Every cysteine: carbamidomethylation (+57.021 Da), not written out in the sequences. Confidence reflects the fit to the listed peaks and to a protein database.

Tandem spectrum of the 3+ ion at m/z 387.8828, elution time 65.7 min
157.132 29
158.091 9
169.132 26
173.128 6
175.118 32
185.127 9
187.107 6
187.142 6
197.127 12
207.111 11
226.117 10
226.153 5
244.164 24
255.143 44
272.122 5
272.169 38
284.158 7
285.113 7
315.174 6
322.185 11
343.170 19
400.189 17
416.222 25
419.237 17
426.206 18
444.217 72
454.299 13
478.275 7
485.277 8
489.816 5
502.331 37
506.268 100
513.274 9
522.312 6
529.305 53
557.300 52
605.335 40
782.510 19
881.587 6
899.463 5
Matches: {"RGETIVSFPR": 0.99}
Formula: C51H84N16O15 | Calculated monoisotopic mass: 1160.6302 Da | Matched intensity: 64% | Cleavages seen: 7 of 9 | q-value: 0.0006
Ion assignments: y1-NH3 at 158.091, y1 at 175.118, int(VS) at 187.107, y2-NH3 at 255.143, y2 at 272.169, a3 at 315.174, b3 at 343.170, a4 at 416.222, y3 at 419.237, b4-H2O at 426.206, b4 at 444.217, y4 at 506.268, a5 at 529.305, b5 at 557.300, y5 at 605.335

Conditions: Proteolysis was carried out with trypsin. Data were collected with HCD fragmentation on Q Exactive.